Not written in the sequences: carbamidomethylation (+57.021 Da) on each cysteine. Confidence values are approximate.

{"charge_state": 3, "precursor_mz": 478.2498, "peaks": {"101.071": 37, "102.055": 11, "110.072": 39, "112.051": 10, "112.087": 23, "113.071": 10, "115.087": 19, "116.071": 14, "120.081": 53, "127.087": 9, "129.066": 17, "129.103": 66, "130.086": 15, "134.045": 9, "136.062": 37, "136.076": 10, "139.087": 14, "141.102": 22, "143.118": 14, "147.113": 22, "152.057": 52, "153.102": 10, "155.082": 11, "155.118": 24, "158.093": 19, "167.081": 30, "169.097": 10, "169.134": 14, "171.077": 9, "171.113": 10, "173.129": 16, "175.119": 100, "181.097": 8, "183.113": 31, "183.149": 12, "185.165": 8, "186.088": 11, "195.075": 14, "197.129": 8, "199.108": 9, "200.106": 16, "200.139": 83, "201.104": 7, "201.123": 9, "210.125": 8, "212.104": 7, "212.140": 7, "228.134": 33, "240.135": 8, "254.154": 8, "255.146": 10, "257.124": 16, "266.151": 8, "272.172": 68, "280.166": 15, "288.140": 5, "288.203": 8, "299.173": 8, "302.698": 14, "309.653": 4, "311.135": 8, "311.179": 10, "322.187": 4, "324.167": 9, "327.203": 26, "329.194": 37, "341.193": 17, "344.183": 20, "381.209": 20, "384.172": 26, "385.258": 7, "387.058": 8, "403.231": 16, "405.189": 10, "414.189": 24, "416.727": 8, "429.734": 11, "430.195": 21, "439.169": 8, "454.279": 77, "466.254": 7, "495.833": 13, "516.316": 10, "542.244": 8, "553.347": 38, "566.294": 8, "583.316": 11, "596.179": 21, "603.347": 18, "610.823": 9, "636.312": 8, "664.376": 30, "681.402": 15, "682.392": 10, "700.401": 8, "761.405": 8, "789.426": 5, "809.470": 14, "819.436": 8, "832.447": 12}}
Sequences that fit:
  NLVAQGAQVLS[Phospho]PR - 99%
Modifications: phosphorylation on S11; Error: +2.8 ppm; Matched intensity: 35%; Source protein: Uncharacterized protein (NCU01597, Q1K563); Location: 1107-1119; Precursor neutral mass: 1431.728 Da
Annotated peaks:
ion	m/z
Imm-Q	101.071
Imm-R-17	112.087
y1-17	158.093
y1	175.119
a2	200.139
b2-18	210.125
b2	228.134
y2-17	255.146
internal-AQG	257.124
y2	272.172
internal-VAQ	299.173
b3	327.203
y3-98	341.193
b4-17	381.209
y3	439.169
y4-98	454.279
y5-98	553.347
b6-17	566.294
b6	583.316
y6-98	681.402
y8-98	809.470

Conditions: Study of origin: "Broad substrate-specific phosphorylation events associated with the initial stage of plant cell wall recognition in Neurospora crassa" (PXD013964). The sample originates from Neurospora crassa. The sample: strain: FGSC 2489; genotype: wild type; medium: Vogel's salts, pre-grown on 2% sucrose; treatment: D-glucose; dose: 2 mM; time: 2 minute; extract: IMAC phosphopeptide enrichment. Proteolysis: trypsin. For these measurements the instrument was Q Exactive.